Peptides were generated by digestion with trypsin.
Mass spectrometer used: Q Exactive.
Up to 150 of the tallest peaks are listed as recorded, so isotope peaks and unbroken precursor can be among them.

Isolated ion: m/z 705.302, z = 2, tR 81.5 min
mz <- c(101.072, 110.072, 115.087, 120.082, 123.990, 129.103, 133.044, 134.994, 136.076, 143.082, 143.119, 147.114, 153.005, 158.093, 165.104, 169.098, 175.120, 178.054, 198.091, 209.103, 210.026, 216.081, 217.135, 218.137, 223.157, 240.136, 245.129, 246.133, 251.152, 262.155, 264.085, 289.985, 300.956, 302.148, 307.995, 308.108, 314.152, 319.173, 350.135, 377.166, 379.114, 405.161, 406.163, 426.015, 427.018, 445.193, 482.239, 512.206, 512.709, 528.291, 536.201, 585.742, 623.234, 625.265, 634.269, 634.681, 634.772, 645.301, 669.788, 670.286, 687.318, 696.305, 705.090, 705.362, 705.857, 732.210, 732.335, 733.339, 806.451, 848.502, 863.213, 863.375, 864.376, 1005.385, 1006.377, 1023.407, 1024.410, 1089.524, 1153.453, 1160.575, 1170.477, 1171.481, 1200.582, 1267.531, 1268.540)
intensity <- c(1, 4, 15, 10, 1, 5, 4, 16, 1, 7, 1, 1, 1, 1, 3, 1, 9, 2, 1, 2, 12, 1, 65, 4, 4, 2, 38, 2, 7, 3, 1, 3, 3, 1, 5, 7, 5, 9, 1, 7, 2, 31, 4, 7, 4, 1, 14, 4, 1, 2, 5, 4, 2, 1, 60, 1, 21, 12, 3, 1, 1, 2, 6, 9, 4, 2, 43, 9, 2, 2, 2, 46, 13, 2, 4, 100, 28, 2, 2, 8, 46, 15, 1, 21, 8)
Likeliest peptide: AAPFC[Carbamidomethyl]MSYYGSR
How sure: high, 99%
Chemical formula: C62H88N16O18S2; Theoretical neutral mass: 1408.5904 Da; Bond coverage: 11 of 11; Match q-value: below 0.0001; Precursor neutral mass: 1408.589 Da; Residues whose order the peaks leave open: none
Assigned peaks:
115.09  a(2)+
120.08  imm. F
133.04  imm. C(cam)
136.08  imm. Y
143.08  b(2)+
158.09  y(1)-NH3+
169.10  internal AP
175.12  y(1)+
217.14  internal PF-CO
218.14  internal PF-CO M+1
240.14  b(3)+
245.13  internal PF
246.13  internal PF M+1
262.16  y(2)+
302.15  y(3)-NH3+
308.11  internal FC[Carbamidomethyl]
319.17  y(3)+
379.11  internal C[Carbamidomethyl]MS
405.16  internal PFC[Carbamidomethyl]
406.16  internal PFC[Carbamidomethyl] M+1
482.24  y(4)+
512.21  y(8)++
512.71  y(8)++ M+1
536.20  internal PFC[Carbamidomethyl]M
585.74  y(9)++
623.23  internal PFC[Carbamidomethyl]MS
625.27  y(10)-H2O++
634.27  y(10)++
634.77  y(10)++ M+1
645.30  y(5)+
669.79  y(11)++
670.29  y(11)++ M+1
696.31  precursor-H2O++
732.34  y(6)+
733.34  y(6)+ M+1
863.38  y(7)+
864.38  y(7)+ M+1
1006.38  y(8)-NH3+
1023.41  y(8)+
1024.41  y(8)+ M+1
1153.45  y(9)-NH3+
1170.48  y(9)+
1171.48  y(9)+ M+1
1267.53  y(10)+
1268.54  y(10)+ M+1